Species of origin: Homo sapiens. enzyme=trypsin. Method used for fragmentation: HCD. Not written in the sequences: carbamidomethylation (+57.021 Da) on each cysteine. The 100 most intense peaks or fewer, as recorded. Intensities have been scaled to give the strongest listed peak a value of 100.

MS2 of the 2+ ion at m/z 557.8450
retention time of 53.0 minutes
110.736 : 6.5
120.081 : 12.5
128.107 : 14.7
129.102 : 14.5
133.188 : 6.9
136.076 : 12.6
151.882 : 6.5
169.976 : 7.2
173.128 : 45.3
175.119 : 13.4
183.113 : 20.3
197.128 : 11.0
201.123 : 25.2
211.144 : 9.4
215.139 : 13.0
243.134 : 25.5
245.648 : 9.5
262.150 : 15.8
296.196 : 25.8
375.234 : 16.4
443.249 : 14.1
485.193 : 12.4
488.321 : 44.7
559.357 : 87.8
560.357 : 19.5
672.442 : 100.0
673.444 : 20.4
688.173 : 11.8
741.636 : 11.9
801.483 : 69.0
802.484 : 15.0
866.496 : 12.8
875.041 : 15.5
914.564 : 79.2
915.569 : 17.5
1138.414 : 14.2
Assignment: VTLEIAILSR
P(correct): 98%
Chemical formula: C50H91N13O15
Precursor mass error: -0.3 ppm
Matched intensity: 67%
Backbone bonds with an ion: 7 of 9
Order not fixed by the main ion series: V1-T2, I5-A6
Fragment matches:
m/z 173.13: a2
m/z 175.12: y1
m/z 183.11: b2-18
m/z 197.13: TL-18 internal
m/z 201.12: b2
m/z 215.14: TL internal
m/z 243.13: LE internal
m/z 262.15: y2
m/z 296.20: b3-18
m/z 375.23: y3
m/z 443.25: b4
m/z 488.32: y4
m/z 672.44: y6
m/z 673.44: y6 iso1
m/z 801.48: y7
m/z 802.48: y7 iso1
m/z 914.56: y8
m/z 915.57: y8 iso1